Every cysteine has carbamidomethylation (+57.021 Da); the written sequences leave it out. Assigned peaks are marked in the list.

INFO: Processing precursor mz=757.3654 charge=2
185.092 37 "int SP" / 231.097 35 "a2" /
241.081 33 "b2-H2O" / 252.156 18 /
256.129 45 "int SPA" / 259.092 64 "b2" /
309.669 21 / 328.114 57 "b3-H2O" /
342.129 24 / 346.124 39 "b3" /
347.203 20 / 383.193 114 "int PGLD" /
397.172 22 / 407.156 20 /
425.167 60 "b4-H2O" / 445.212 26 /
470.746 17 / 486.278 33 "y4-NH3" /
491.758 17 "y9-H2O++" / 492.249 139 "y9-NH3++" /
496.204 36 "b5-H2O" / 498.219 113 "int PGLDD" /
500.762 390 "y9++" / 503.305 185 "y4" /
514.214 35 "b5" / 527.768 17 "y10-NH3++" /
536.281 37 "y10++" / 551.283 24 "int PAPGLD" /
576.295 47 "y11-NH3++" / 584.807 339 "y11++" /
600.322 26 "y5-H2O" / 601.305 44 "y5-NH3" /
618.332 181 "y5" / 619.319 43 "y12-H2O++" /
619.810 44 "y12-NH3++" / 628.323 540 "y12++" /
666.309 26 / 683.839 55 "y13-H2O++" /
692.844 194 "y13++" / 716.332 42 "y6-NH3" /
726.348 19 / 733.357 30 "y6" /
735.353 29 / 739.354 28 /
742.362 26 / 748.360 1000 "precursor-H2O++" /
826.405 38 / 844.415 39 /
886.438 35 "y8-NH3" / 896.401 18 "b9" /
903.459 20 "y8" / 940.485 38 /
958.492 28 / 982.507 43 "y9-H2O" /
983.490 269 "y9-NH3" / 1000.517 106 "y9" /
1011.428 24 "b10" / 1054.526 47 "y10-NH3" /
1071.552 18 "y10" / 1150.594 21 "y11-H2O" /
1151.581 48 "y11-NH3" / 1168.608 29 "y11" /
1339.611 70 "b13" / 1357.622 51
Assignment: EESPAPGLDDATRR
Estimated confidence: 99%
Lower-ranked matches: none
PTMs: none
Chemical formula: C61H100N20O25
Precursor error: -0.4 ppm
Intensity explained: 91%
Protein: Acetyl-CoA hydrolase (CTHT_0015140, G0S1X1)
Residues: 932-945
Protein's organism: Chaetomium thermophilum
Precursor neutral mass: 1512.716 Da
Cleavage: one end was not made by the enzyme

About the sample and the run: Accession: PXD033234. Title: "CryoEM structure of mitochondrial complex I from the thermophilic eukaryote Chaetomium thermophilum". Sample origin: Thermochaetoides thermophila. Experimental condition: material: purified mitochondrial complex I. The enzyme used for digestion was trypsin. Peptides were fragmented with HCD and the spectra were recorded on Orbitrap Fusion Lumos.